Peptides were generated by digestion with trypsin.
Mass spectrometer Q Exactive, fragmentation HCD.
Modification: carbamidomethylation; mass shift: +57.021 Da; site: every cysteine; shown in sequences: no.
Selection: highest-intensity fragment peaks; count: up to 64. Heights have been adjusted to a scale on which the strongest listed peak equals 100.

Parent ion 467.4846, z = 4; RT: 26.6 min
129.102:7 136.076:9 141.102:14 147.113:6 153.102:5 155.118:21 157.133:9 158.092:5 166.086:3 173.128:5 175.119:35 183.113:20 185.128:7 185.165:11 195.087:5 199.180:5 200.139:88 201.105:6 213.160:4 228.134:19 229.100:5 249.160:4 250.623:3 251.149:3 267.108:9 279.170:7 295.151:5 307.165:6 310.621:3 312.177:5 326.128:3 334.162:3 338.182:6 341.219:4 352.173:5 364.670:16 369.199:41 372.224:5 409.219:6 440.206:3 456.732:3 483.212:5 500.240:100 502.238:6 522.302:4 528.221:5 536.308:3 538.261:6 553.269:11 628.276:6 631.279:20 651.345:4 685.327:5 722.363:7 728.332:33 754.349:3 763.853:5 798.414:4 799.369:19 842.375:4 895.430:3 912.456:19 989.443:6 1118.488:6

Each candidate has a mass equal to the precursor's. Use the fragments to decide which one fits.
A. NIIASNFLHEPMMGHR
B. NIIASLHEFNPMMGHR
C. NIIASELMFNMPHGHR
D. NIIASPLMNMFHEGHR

B fits best. The counts of b and y ions that match are 11 for A, 15 for B, 7 for C and 7 for D.

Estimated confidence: 99%
Assigned peaks: 157.133 is internal IA-28, 158.092 is y1-17, 175.119 is y1, 185.128 is internal IA, 195.087 is internal GH, 200.139 is a2, 201.105 is internal PM-28, 228.134 is b2, 229.100 is internal PM, 250.623 is y4^2+, 251.149 is internal LH, 267.108 is internal HE, 295.151 is y2-17, 312.177 is y2, 326.128 is internal MGH, 338.182 is internal SLH, 341.219 is b3, 352.173 is y3-17, 364.670 is y6^2+, 369.199 is y3, 409.219 is internal ASLH, 483.212 is y4-17, 500.240 is y4, 528.221 is internal HEFN, 628.276 is y10^2+, 631.279 is y5, 728.332 is y6, 763.853 is y13^2+, 842.375 is y7, 989.443 is y8, 1118.488 is y9